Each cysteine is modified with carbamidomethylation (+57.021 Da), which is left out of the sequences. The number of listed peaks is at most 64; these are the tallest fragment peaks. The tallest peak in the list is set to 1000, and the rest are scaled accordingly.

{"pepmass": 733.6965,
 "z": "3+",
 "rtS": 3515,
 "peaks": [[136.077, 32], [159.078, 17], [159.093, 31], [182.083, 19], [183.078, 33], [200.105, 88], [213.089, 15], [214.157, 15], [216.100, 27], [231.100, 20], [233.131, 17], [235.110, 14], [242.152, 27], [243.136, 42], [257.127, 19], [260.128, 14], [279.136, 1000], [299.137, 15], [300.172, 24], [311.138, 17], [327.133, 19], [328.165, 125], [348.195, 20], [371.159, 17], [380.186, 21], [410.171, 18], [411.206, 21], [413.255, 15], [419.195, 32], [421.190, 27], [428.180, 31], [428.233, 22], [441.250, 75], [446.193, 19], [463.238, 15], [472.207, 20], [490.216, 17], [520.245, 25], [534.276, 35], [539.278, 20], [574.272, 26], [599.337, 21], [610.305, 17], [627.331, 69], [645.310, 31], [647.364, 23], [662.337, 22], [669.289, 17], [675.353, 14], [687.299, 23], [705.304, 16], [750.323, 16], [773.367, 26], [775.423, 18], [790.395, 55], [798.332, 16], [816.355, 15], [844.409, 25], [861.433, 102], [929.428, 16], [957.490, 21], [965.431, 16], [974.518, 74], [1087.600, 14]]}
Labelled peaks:
182.083: y1 +Y
279.136: y2 +P
380.186: y3 +T
200.105: b2 +AQ
328.165: b3 +Q
441.250: b4 +L
627.331: b5 +W
790.395: b6 +Y
861.433: b7 +A
974.518: b8 +I
1087.600: b9 +I
419.195: y4-H2O
520.245: y5-H2O
965.431: y9-H2O
183.078: b2-NH3
311.138: b3-NH3
610.305: b5-NH3
773.367: b6-NH3
844.409: b7-NH3
957.490: b8-NH3
300.172: a3
413.255: a4
599.337: a5
159.078: internal TG
213.089: internal TE-H2O
214.157: internal QL-CO
216.100: internal SQ
231.100: internal TE
235.110: internal YA
242.152: internal QL
243.136: internal IE
257.127: internal QQ
260.128: internal TGT
348.195: internal YAI
421.190: internal WYA
428.233: internal QLW
446.193: internal ESQT
463.238: internal LWY
534.276: internal LWYA
136.077: Y immonium
159.093: W immonium
Proposed sequence: AQQLWYAIIESQTETGTPY (near certain, 99%)
Modifications: none
Chemical formula: C100H147N23O33
Calculated mass: 2198.0532 Da
Precursor error: +6.6 ppm
Taxon: Homo sapiens
Order not shown by the fragments: A1-Q2, E10-G16

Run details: The sample was prepared from Homo sapiens. MS/MS fragmentation: HCD.